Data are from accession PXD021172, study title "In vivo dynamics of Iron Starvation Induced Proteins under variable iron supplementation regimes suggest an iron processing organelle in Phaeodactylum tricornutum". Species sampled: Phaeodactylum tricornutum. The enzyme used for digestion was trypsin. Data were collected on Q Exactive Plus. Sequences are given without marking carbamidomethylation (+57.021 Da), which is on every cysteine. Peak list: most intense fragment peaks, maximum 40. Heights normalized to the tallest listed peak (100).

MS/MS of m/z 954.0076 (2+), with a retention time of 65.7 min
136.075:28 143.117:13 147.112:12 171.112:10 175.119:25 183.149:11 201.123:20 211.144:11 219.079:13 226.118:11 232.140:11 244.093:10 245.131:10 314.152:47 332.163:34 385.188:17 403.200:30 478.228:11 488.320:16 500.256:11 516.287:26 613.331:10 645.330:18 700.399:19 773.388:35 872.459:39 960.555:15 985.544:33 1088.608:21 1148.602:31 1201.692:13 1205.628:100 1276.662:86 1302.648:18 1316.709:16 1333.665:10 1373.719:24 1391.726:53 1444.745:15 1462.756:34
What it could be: none found
Observed mass: 1906.001 Da